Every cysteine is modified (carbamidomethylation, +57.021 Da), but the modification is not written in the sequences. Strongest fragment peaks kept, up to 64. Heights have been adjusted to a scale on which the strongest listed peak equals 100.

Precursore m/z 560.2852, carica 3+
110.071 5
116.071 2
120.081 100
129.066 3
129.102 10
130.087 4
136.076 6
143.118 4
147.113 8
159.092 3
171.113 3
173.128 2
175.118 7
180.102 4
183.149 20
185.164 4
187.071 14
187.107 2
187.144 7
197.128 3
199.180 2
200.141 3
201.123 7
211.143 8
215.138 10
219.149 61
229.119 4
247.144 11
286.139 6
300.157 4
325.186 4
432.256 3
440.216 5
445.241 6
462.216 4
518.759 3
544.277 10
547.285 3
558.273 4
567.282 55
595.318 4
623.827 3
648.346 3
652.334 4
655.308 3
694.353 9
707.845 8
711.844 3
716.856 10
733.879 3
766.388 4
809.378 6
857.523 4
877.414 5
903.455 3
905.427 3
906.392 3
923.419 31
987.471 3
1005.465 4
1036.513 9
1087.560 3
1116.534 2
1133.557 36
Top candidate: FVEGLPINDFS(fo)REK
Posterior probability: 0.90
Bond coverage: 12 of 13
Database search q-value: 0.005
Order not shown by the fragments: R12-E13
Peaks accounted for: 120.08 = F immonium; 129.10 = y1-H2O; 130.09 = y1-NH3; 143.12 = int GL-CO; 147.11 = y1; 171.11 = int GL; 183.15 = int LP-CO; 187.07 = int EG; 201.12 = int VE-CO; 211.14 = int LP; 219.15 = a2; 229.12 = int VE; 247.14 = b2; 286.14 = int VEG; 300.16 = int EGL; 325.19 = int PIN; 432.26 = y3; 440.22 = int PIND; 462.22 = y7++; 518.76 = y8++; 547.29 = y4; 558.27 = y9-H2O++; 567.28 = y9++; 623.83 = y10++; 652.33 = y11++; 694.35 = y5; 707.85 = y12-H2O++; 716.86 = y12++; 766.39 = y13++; 809.38 = y6; 906.39 = y7-NH3; 923.42 = y7; 1036.51 = y8; 1116.53 = y9-NH3; 1133.56 = y9

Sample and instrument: The study covers Homo sapiens and Mus musculus. Mouse cerebellum lysed in 8 M urea, in-solution trypsin digestion, label-free nLC-ESI-MS/MS on Orbitrap Exploris 480; sacsin immunoprecipitation eluates from differentiated SH-SY5Y cells analysed on Q Exactive HF. Recorded for this sample: strain: C57BL/6; material: cerebellum; genotype: Sacs knockout; extract: whole tissue lysate (8 M urea); method: Orbitrap Exploris 480. Digested with trypsin. For these spectra the fragmentation method was HCD.